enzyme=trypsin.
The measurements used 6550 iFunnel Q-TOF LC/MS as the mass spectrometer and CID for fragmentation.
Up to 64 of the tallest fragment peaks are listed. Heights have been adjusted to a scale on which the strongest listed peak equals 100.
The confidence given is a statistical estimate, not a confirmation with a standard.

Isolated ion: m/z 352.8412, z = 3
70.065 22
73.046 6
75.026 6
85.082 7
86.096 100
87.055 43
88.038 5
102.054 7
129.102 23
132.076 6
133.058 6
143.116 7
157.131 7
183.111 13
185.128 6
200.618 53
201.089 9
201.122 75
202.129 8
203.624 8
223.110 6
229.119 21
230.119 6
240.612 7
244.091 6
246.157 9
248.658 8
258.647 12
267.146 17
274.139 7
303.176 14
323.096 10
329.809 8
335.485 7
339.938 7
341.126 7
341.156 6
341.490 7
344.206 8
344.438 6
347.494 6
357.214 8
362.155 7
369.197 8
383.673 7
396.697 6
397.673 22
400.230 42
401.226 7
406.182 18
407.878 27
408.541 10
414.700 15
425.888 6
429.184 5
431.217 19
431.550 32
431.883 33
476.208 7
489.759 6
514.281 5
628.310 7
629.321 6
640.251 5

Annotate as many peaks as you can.
imm. P at 70.065, imm. L/I at 86.096, imm. N at 87.055, imm. E at 102.054, int LA at 185.128, y4^2 at 200.618, a2 at 201.122, b2 at 229.119, int EN at 244.091, y2 at 246.157, y3 at 303.176, y4 at 400.230, y8-NH3^2 at 406.182, y8^2 at 414.700, y5 at 514.281, y6 at 628.310, b6-NH3 at 640.251

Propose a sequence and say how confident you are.
* DLAENNPGAR (prob. 99%)

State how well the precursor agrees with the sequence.
The computed m/z is 352.8405; the error is therefore +2.1 ppm.

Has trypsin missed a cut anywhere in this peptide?
Count: 0.

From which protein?
Chalcone synthase 3 (CHS3, A0A0M3STX2), residues 182 to 191; it is shared, with other genes numbering 4.

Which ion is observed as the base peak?
At m/z 86.096 the ion is imm. L/I, which denotes the immonium ion of leucine or isoleucine.